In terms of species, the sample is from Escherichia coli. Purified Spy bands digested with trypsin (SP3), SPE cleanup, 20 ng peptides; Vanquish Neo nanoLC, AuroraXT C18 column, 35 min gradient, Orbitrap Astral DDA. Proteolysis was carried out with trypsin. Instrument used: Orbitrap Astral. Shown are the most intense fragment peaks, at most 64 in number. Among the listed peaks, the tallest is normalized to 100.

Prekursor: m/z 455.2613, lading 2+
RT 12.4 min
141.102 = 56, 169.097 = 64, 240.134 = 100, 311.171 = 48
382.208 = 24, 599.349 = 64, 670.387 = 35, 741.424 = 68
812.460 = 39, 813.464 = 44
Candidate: PAAAPAAAAAK (prob. 0.90)
PTMs: none; Elemental formula: C40H68N12O12; Precursor mass error: +0.1 ppm; Share of listed intensity explained: 92%; Bonds covered: 4 of 10; Protein's organism: Escherichia coli; Termini: one end was not made by the enzyme
Interpreted peaks: y7 = 599.349, y8 +A = 670.387, y9 +A = 741.424, y10 +A = 812.460, b2 +PA = 169.097, b3 +A = 240.134, b4 +A = 311.171, a2 = 141.102, internal PAAAA = 382.208